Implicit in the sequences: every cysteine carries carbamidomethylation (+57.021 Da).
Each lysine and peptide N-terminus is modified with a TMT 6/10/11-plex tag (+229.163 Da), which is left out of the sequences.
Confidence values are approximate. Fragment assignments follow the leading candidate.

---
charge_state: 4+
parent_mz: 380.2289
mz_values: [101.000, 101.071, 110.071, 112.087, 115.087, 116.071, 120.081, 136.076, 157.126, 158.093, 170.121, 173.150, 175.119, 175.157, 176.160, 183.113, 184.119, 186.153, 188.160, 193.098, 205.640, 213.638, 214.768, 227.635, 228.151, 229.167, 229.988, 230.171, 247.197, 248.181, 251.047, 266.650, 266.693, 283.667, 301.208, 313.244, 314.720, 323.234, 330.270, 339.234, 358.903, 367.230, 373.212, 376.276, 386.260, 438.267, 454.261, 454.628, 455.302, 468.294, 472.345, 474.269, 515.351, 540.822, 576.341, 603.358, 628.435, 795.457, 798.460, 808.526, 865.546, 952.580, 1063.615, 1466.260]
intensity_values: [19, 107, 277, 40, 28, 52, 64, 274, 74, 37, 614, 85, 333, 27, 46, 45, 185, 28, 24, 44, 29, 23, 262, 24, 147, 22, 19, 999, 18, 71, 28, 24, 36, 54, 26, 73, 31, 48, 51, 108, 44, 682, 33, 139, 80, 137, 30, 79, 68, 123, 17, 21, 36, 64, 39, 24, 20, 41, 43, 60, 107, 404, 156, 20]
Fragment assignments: y1 = 175.119; y2²⁺ = 266.693; y3²⁺ = 323.234; y4 = 808.526; y5 = 865.546; y6 = 952.580; y7²⁺ = 540.822; y8²⁺ = 576.341; b1 = 367.230; b1²⁺ = 184.119; b2 = 438.267; b3²⁺ = 283.667; y1-NH3 = 158.093; y2-NH3 = 515.351; y3-NH3 = 628.435; y3-NH3²⁺ = 314.720; y7-NH3 = 1063.615; a1 = 339.234; imm(Q) = 101.071; imm(H) = 110.071; imm(R-NH3) = 112.087; imm(Y) = 136.076; intact tag = 230.171
Best candidate: HAQSGYLKR 99%
Calculated mass: 1516.8880 Da
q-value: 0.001
Protein match: Syntaxin-16 (STX16, O14662)
Position in protein: 178-186
Organism: Homo sapiens
Precursor neutral mass: 1516.886 Da

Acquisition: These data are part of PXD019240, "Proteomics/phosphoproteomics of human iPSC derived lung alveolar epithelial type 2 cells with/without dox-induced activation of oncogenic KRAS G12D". Biological source: Homo sapiens. Conditions of this sample: strain: iPSC line with NKX2-1 GFP and SFTPC tdTomato reporters; material: iPSC-derived alveolar epithelial type 2 cells; genotype: doxycycline-inducible KRAS G12D in AAVS1; extract: whole proteome; tmt mix: doxycycline vs vehicle. Enzymatic digestion was performed using trypsin. Data were collected on Q Exactive HF-X. Where isotope peaks gave a fragment's charge, it was converted to its singly charged m/z.